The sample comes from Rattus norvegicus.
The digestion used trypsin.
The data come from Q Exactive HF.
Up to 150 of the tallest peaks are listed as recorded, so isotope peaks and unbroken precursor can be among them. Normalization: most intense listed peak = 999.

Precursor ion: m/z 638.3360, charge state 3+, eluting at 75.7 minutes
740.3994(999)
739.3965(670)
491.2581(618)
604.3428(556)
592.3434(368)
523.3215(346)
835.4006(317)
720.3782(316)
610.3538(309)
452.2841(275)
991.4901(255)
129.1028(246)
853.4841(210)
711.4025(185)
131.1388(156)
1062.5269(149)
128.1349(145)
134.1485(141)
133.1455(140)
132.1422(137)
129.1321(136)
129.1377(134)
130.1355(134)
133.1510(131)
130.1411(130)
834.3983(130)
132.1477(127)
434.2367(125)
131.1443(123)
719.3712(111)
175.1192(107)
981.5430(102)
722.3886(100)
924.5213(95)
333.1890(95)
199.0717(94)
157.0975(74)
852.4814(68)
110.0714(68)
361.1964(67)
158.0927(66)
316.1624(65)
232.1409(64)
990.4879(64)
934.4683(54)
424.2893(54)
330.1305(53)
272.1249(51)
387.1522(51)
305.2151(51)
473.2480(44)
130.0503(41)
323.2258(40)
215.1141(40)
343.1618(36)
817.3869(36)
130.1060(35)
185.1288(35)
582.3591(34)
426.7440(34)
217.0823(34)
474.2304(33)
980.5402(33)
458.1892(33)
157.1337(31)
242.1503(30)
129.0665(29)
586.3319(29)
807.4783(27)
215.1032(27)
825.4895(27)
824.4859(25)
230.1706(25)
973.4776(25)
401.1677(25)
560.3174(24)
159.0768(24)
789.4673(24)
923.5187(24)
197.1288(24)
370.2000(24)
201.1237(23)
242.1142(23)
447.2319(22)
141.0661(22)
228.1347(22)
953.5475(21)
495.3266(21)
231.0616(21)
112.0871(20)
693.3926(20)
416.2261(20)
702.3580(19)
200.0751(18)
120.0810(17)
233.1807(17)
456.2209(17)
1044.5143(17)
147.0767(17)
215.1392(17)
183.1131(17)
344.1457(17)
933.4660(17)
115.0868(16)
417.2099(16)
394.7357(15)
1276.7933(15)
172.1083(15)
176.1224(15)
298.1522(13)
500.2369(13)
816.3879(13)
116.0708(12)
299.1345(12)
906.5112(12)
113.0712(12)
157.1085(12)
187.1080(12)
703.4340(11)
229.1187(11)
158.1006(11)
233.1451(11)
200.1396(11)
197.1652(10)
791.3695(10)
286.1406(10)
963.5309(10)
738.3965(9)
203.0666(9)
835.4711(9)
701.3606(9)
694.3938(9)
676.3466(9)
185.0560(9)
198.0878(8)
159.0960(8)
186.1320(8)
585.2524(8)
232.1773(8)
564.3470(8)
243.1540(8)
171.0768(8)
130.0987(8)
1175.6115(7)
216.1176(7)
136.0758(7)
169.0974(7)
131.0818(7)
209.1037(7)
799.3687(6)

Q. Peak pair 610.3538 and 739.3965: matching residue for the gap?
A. The gap amounts to 129.0427; the matching residue is glutamate (E) at residue mass 129.0426.

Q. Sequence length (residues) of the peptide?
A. 16 residues long.

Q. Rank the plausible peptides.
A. (tmtpro)-FASEIAGVDDLGTTGR 0.99

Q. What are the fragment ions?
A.
175.1192	y1
232.1409	y2
333.1890	y3
434.2367	y4
491.2581	y5
604.3428	y6
719.3712	y7
834.3983	y8
933.4660	y9
990.4879	y10
452.2841	b1
523.3215	b2
610.3538	b3
739.3965	b4
852.4814	b5
923.5187	b6
980.5402	b7
157.1085	y1-18
158.0927	y1-17
215.1141	y2-17
316.1624	y3-17
416.2261	y4-18
417.2099	y4-17
473.2480	y5-18
474.2304	y5-17
586.3319	y6-18
701.3606	y7-18
816.3879	y8-18
592.3434	b3-18
424.2893	a1
495.3266	a2
582.3591	a3
711.4025	a4
824.4859	a5
129.0665	internal-AG
129.1028	internal-GV-28
131.0818	internal-AS-28
141.0661	internal-AS-18
157.0975	internal-GV
157.1337	internal-IA-28
159.0768	internal-AS
185.1288	internal-IA
187.1080	internal-VD-28
199.0717	internal-SE-18
201.1237	internal-DL-28
203.0666	internal-DD-28
215.1032	internal-VD
217.0823	internal-SE
228.1347	internal-AGV
229.1187	internal-DL
231.0616	internal-DD
242.1503	internal-IAG
272.1249	internal-GVD
286.1406	internal-DLG
330.1305	internal-VDD
343.1618	internal-AGVD
344.1457	internal-DDL
387.1522	internal-GVDD
401.1677	internal-DDLG
112.0871	imm. R-17
120.0810	imm. F
305.2151	intact tag
128.1349	reporter
129.1321	reporter
129.1377	reporter
130.1355	reporter
130.1411	reporter
131.1388	reporter
131.1443	reporter
132.1422	reporter
132.1477	reporter
133.1455	reporter
133.1510	reporter
134.1485	reporter
159.0960	y1-17+i
176.1224	y1+i
186.1320	internal-IA+i
200.0751	internal-SE-18+i
216.1176	y2-17+i
233.1451	y2+i
243.1540	internal-IAG+i
825.4895	a5+i